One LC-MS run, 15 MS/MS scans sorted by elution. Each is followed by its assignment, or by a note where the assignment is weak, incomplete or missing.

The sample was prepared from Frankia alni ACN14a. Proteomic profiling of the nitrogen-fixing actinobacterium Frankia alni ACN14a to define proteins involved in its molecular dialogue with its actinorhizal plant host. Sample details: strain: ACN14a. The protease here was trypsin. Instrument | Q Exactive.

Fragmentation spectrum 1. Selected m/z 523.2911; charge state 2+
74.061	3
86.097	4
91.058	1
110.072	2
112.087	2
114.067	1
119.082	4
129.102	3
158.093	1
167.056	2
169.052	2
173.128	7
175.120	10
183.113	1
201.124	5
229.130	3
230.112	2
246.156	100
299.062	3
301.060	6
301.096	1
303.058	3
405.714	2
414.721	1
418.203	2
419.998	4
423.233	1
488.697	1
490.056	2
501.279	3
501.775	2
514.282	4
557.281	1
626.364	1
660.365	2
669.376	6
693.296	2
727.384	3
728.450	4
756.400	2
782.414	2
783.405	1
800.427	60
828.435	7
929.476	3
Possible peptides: {"VTTGLRGDAR": 0.80, "anything else": 0.20}
Fragment ions:
74.061 Imm-T
86.097 Imm-L/I
112.087 Imm-R-NH3
158.093 y1-NH3
173.128 a2
175.120 y1
183.113 b2-H2O
201.124 b2
229.130 y2-NH3
246.156 y2
414.721 y8-NH3²⁺
418.203 y4
423.233 y8²⁺
514.282 precursor-H2O²⁺
557.281 y5-NH3
669.376 y6-H2O
727.384 y7-NH3
782.414 b8-H2O
783.405 b8-NH3
800.427 b8
828.435 y8-NH3
929.476 y9-NH3

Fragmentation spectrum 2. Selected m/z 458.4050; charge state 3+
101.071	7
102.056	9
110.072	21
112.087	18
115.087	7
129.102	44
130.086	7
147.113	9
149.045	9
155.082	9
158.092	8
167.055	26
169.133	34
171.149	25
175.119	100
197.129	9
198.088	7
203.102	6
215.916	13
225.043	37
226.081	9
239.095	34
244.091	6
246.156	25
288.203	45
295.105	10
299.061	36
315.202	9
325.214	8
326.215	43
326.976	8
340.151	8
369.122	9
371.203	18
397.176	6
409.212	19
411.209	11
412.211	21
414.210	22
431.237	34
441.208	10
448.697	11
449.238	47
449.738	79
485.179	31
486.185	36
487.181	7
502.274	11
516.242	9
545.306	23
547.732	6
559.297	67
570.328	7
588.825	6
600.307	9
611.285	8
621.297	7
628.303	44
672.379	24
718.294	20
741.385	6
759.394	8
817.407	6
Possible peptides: not identified
Some peaks fit a peptide that may have been co-isolated: RVDQELR, charge 2, m/z 458.25; its peaks: y1 175.119, y2 288.203, b3 371.203, y4 545.306, b5 628.303, b6 741.385, y6 759.394

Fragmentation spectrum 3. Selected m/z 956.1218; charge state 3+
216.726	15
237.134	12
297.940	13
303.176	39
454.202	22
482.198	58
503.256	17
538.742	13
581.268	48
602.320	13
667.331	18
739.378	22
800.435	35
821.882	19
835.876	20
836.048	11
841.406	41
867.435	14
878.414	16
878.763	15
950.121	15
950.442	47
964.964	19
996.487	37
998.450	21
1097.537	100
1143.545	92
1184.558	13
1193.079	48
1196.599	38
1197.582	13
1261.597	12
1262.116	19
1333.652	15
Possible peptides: not identified

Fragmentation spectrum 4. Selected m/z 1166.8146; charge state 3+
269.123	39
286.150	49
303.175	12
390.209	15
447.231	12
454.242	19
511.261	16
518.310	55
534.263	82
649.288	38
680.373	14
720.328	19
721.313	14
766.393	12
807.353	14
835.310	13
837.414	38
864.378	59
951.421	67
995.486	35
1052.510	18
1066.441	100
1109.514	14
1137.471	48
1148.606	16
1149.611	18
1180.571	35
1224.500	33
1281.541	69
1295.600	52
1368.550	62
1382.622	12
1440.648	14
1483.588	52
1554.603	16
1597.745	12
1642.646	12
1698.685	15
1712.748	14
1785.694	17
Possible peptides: not identified

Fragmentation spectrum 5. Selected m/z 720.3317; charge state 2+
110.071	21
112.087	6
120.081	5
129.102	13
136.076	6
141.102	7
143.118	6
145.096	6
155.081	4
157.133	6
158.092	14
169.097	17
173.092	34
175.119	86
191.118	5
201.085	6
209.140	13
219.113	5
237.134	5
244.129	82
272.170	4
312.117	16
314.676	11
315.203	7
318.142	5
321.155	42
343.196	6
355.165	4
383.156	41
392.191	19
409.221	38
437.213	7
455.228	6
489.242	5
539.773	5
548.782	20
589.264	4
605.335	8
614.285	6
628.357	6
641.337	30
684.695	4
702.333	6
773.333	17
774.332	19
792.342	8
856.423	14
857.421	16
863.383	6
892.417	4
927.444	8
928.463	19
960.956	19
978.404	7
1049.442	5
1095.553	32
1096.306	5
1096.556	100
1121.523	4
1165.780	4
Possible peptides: no confident match

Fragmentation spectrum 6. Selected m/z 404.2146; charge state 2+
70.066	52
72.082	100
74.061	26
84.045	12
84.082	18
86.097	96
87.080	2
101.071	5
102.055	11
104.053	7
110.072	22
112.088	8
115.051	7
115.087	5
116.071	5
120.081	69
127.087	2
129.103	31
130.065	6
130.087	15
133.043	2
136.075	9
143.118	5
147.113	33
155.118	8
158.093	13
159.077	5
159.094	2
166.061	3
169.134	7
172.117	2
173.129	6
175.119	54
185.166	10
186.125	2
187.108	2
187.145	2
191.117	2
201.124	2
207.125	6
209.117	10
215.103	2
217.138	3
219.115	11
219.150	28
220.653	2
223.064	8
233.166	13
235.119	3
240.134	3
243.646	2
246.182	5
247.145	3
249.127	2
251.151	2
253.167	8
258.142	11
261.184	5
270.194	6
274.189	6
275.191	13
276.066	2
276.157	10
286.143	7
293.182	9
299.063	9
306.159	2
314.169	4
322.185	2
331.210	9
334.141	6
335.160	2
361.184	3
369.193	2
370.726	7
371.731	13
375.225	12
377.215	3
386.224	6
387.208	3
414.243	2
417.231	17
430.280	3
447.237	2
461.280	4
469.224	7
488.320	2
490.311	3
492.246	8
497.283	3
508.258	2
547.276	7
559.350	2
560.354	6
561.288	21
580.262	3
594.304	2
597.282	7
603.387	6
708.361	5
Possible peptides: {"VFADVEK": 0.75, "anything else": 0.25}
Fragment ions:
72.082 Imm-V
84.045 Imm-E-H2O
84.082 Imm-K-NH3
102.055 Imm-E
120.081 Imm-F
129.103 y1-H2O
130.087 y1-NH3
147.113 y1
219.150 a2
247.145 b2
258.142 y2-H2O
276.157 y2
286.143 int(ADV)
334.141 int(FAD)
375.225 y3
561.288 y5
708.361 y6

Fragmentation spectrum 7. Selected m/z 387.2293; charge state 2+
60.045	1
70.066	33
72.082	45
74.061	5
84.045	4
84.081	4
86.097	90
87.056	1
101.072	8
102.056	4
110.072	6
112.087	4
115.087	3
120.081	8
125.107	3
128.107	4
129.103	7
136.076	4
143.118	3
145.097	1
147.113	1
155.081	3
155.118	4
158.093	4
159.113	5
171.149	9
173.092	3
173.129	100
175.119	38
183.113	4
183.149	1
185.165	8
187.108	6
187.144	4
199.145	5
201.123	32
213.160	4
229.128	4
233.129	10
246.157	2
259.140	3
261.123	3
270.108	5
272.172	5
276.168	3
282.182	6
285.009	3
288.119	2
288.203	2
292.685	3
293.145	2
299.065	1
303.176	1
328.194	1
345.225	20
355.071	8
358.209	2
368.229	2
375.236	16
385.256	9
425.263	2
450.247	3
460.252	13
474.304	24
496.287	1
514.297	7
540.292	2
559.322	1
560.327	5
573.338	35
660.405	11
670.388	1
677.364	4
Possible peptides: {"TVLDVAR": 0.80, "anything else": 0.20}
Fragment ions:
72.082 Imm-V
74.061 a1
86.097 Imm-L/I
112.087 Imm-R-NH3
158.093 y1-NH3
173.129 a2
175.119 y1
183.113 b2-H2O
185.165 int(VL-CO)
201.123 b2
213.160 int(VL)
229.128 y2-NH3
246.157 y2
345.225 y3
460.252 y4
573.338 y5

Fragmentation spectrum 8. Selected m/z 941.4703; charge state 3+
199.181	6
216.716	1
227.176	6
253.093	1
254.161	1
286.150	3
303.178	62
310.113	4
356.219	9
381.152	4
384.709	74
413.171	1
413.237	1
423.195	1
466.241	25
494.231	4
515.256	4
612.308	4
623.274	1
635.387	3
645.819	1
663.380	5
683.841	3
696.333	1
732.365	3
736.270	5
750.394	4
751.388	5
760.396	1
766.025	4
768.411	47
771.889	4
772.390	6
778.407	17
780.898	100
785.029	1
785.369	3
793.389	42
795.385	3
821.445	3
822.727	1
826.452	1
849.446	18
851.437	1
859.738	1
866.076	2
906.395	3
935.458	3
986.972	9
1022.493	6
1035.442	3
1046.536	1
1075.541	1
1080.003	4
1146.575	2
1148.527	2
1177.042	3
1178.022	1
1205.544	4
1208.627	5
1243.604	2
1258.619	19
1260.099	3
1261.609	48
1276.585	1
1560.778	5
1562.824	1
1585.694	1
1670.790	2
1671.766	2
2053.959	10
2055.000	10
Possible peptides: no confident match

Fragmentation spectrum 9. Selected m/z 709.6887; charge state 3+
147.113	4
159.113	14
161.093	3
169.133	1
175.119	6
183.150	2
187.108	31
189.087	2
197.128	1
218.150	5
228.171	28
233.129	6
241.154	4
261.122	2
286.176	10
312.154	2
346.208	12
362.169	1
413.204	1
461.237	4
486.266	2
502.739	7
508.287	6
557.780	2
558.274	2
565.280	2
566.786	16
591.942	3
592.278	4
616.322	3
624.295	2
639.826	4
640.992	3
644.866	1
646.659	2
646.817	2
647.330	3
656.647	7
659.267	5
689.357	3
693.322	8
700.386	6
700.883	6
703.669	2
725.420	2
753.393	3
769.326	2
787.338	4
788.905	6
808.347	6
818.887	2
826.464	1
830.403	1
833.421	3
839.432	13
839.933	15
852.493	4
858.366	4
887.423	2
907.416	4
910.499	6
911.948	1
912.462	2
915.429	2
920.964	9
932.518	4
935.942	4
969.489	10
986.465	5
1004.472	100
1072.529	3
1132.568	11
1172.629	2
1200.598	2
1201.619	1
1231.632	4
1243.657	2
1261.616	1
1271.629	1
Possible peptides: unidentified

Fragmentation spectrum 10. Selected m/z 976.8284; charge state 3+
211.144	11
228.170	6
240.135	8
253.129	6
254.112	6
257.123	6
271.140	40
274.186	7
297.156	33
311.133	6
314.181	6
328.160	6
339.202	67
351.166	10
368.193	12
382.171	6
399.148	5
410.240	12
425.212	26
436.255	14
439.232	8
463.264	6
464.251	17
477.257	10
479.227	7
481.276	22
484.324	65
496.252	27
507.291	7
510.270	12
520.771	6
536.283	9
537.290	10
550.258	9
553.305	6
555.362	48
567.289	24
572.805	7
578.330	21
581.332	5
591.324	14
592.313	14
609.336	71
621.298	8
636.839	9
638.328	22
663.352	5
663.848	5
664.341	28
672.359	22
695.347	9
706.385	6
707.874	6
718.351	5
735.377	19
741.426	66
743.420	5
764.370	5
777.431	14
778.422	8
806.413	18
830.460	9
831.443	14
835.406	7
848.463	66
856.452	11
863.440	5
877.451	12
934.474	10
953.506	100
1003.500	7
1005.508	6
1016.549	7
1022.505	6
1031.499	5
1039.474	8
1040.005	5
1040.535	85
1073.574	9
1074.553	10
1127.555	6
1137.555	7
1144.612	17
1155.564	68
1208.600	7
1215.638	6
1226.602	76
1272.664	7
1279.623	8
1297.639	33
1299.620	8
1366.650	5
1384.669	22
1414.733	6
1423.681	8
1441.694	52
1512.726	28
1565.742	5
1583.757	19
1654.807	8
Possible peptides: no peptide assigned

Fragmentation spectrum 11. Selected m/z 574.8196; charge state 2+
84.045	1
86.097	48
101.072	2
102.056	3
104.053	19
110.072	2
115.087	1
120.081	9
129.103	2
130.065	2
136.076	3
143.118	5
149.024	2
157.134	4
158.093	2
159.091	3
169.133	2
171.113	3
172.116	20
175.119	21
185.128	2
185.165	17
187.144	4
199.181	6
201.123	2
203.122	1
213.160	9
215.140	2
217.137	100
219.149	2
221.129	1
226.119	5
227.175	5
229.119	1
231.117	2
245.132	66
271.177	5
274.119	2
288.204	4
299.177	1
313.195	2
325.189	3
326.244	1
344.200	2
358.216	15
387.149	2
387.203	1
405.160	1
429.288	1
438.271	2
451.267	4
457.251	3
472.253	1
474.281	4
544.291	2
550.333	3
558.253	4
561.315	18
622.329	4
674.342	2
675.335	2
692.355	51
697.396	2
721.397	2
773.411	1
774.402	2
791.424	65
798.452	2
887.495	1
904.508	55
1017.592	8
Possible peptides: not identified

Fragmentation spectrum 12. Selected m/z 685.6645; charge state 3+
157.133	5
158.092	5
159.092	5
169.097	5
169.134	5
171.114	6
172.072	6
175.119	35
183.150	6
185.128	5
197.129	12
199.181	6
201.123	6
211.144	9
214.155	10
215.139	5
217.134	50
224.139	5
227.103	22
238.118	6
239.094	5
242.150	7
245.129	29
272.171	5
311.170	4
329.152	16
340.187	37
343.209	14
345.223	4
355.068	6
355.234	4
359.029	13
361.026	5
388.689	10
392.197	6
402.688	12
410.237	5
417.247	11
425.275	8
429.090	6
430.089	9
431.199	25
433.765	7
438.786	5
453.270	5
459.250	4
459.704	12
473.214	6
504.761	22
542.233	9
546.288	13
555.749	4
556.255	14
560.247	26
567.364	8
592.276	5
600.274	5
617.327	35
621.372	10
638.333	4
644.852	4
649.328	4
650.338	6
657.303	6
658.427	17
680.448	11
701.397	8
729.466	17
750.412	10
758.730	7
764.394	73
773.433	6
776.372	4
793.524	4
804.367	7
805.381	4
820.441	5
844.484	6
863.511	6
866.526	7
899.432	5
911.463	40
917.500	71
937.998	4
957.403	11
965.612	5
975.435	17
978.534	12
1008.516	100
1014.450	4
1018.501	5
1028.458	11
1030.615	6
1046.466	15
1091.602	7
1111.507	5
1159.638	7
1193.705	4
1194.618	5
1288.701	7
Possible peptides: no reliable match

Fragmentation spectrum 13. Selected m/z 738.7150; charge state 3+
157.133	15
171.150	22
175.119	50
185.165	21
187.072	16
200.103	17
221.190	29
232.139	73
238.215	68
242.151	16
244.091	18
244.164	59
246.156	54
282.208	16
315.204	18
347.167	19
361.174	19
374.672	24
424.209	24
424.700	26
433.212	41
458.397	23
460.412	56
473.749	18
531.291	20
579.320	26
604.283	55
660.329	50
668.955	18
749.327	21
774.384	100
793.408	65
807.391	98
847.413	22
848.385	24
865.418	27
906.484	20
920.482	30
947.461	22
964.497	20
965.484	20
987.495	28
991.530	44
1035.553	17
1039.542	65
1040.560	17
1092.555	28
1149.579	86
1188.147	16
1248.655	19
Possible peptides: none found
Some peaks fit a peptide that may have been co-isolated: QEGNHTVVVVGGEIDVYTAPK, charge 3, m/z 738.04; its peaks: y2 244.164, y3 315.204, y7 793.408, b8 865.418, y10 1092.555, y11 1149.579, y12 1248.655

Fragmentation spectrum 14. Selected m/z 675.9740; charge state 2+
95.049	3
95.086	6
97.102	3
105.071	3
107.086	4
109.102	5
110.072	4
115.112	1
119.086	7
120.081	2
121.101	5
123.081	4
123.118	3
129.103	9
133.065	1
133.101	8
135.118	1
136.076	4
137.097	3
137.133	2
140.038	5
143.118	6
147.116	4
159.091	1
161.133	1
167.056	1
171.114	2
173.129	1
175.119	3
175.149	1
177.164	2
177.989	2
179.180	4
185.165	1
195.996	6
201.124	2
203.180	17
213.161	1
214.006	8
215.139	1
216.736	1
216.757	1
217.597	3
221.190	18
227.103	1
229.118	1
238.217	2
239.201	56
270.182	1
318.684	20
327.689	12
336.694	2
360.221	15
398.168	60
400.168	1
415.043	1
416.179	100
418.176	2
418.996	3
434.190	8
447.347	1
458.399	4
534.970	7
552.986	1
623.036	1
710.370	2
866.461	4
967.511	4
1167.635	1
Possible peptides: unidentified

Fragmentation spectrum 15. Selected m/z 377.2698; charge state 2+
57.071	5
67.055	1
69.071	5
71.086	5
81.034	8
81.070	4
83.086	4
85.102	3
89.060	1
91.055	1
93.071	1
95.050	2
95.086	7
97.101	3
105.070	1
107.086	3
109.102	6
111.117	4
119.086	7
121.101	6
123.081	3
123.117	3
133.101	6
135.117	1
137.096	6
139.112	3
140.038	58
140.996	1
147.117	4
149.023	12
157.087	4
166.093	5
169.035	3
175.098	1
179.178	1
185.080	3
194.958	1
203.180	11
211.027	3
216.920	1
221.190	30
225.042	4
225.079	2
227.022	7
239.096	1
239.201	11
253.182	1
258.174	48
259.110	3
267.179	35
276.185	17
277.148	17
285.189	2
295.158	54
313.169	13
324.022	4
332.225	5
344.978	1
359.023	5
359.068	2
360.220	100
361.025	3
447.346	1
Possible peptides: none found